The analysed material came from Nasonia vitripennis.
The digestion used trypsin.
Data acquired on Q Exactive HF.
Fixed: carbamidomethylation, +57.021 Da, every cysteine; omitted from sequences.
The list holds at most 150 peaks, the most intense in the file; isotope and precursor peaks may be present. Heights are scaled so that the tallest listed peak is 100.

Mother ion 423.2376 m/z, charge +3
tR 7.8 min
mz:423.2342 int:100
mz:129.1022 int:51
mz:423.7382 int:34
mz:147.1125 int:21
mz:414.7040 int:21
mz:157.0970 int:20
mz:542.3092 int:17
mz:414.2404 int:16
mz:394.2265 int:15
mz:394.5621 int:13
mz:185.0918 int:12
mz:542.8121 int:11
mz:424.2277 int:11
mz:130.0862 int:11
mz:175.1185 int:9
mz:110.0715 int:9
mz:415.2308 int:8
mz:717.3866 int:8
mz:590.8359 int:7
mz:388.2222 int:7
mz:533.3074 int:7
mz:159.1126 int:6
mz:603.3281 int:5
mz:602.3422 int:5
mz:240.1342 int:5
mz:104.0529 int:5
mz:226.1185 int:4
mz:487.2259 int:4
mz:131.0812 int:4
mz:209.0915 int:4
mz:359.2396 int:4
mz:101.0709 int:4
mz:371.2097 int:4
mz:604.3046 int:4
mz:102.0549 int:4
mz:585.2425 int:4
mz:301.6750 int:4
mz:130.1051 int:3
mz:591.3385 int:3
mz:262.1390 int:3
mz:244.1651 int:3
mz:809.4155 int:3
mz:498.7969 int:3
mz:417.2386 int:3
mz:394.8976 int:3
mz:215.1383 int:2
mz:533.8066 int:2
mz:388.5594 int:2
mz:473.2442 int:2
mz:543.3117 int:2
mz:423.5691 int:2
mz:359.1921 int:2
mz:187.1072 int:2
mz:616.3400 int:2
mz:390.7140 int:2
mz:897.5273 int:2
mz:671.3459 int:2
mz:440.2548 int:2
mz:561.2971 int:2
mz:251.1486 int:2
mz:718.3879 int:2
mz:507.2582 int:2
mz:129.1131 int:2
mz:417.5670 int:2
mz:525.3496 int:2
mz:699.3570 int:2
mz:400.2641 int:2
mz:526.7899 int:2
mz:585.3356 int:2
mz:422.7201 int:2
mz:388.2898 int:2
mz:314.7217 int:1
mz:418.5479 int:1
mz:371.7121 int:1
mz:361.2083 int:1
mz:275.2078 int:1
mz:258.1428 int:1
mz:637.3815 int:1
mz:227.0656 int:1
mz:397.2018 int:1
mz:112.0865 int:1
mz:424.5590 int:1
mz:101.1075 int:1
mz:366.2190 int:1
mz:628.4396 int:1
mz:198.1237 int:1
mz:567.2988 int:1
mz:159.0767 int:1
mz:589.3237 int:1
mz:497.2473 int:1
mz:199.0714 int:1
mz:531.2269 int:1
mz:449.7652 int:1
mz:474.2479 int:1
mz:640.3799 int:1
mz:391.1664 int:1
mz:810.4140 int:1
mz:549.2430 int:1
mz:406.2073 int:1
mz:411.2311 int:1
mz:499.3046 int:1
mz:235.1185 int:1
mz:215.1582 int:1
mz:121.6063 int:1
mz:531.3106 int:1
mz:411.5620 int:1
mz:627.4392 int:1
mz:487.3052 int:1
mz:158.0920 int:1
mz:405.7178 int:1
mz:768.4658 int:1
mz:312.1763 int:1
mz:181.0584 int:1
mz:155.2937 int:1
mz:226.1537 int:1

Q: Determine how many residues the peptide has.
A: Peptide length = 11 residues.

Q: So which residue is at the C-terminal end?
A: K = lysine.

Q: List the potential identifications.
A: SPSVEKDHIKK
How sure: 0.99

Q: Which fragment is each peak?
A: 101.1075 (K immonium), 102.0549 (E immonium), 110.0715 (H immonium), 129.1022 (y(1)-18), 130.0862 (y(1)-17), 130.1051 (y(1)-18 13C), 147.1125 (y(1)), 157.0970 (a(2)), 185.0918 (b(2)), 275.2078 (y(2)), 312.1763 (y(5)-17(2+)), 388.2898 (y(3)), 394.2265 (y(10)(3+)), 394.5621 (y(10)(3+) 13C), 394.8976 (y(10)(3+) 13C2), 417.2386 (precursor-18(3+)), 417.5670 (precursor-17(3+)), 423.2342 (precursor(3+)), 423.5691 (precursor(3+) 13C), 440.2548 (y(7)-18(2+)), 497.2473 (b(9)(2+)), 498.7969 (y(8)(2+)), 525.3496 (y(4)), 533.3074 (y(9)-18(2+)), 533.8066 (y(9)-18(2+) 13C), 542.3092 (y(9)(2+)), 542.8121 (y(9)(2+) 13C), 543.3117 (y(9)(2+) 13C2), 561.2971 (b(10)(2+)), 590.8359 (y(10)(2+)), 591.3385 (y(10)(2+) 13C), 640.3799 (y(5)), 768.4658 (y(6)), 897.5273 (y(7))